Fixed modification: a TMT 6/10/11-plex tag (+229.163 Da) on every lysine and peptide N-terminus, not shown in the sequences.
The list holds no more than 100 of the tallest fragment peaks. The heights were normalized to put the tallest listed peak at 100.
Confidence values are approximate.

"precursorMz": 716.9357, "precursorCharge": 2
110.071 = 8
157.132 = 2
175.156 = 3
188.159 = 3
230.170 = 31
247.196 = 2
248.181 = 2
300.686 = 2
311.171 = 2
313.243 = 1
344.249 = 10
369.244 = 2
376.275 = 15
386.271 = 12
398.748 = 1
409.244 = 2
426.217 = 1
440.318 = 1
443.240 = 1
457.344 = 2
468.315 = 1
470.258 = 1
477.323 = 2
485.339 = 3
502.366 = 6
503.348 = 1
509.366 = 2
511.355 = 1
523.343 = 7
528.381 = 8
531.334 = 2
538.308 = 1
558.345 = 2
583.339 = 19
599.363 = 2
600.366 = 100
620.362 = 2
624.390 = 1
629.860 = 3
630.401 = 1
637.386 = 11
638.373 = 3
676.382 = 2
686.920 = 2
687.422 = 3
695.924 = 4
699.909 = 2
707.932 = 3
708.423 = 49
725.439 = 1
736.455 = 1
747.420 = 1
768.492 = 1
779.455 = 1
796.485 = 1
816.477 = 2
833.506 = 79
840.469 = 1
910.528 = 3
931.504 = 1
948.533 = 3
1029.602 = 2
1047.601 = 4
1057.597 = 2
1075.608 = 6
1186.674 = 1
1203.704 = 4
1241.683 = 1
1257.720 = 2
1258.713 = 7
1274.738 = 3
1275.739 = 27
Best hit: RVDPVNFK - 99%
Elemental formula: C60[13C]8H111N15[15N]2O16; Monoisotopic mass: 1431.8604 Da; Mass error: -2.5 ppm; Matched intensity: 71%; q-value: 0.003; Precursor neutral mass: 1431.857 Da; Cleavage: one end was not made by the enzyme
Peak labels: 376.275 (y1), 523.343 (y2), 637.386 (y3), 736.455 (y4), 833.506 (y5), 948.533 (y6), 1047.601 (y7), 386.271 (b1), 485.339 (b2), 600.366 (b3), 796.485 (b5), 398.748 (b5^2), 910.528 (b6), 1057.597 (b7), 620.362 (y3-NH3), 816.477 (y5-NH3), 931.504 (y6-NH3), 468.315 (b2-NH3), 583.339 (b3-NH3), 779.455 (b5-NH3), 457.344 (a2), 768.492 (a5), 1029.602 (a7), 707.932 (precursor-H2O^2), 708.423 (precursor-NH3^2), 311.171 (internal PVN), 230.170 (whole tag)

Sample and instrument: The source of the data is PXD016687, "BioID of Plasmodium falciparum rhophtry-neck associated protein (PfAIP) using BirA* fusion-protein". Material from Plasmodium falciparum was analysed. Recorded for this sample: material: schizont-infected erythrocytes; genotype: PfAIP-2xFKBP-GFP with mCherry-FRB-BirA* ligase; extract: streptavidin enrichment of biotinylated proteins; method: TMT labelling, nanoLC-MS/MS Q Exactive Plus, positive DDA; mixed samples: rapalog-treated and untreated. Enzyme used for proteolysis: trypsin.